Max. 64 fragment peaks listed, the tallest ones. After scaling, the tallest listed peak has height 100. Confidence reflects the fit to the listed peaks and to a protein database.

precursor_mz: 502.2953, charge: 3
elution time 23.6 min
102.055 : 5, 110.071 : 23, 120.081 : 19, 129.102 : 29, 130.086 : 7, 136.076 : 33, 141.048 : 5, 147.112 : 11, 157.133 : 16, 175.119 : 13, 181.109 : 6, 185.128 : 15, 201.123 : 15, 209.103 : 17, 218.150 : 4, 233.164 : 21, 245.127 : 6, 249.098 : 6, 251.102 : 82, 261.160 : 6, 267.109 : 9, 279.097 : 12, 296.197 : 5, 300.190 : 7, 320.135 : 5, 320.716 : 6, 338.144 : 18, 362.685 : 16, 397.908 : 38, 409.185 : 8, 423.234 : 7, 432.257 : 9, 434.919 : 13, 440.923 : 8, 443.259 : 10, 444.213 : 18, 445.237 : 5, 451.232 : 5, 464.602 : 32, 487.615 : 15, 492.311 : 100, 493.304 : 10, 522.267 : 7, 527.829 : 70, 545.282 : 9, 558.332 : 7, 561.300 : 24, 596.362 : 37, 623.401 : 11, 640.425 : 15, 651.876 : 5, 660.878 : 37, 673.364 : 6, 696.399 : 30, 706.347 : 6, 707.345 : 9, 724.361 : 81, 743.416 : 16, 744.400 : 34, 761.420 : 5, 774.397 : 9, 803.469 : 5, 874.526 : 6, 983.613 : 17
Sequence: IAEHAPFVPVRLR (prob. 0.99)
Modifications: none
Elemental formula: C70H113N21O16
Error: -2.2 ppm
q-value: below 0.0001
Organism: Akkermansia muciniphila
Ion assignments:
mz,ion
102.055,E immonium
110.071,H immonium
120.081,F immonium
157.133,a(2)
175.119,y(1)
185.128,b(2)
296.197,internal-VPV
320.135,internal-AEH-H2O
320.716,y(5)²⁺
338.144,internal-AEH
397.908,y(10)³⁺
409.185,internal-AEHA
423.234,a(4)
440.923,y(11)³⁺
451.232,b(4)
464.602,y(12)³⁺
492.311,y(8)²⁺
522.267,b(5)
527.829,y(9)²⁺
596.362,y(10)²⁺
623.401,y(5)-NH3
640.425,y(5)
651.876,y(11)-H2O²⁺
660.878,y(11)²⁺
696.399,y(12)²⁺
983.613,y(8)

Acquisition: Sample species: Akkermansia muciniphila ATCC BAA-835. Experimental condition: strain: MucT (ATCC BAA-835); material: cells; medium: basal medium; treatment: vehicle control; time: 21 h. Protease for the digest: trypsin. The measurements used Orbitrap Exploris 480 as the mass spectrometer and HCD for fragmentation.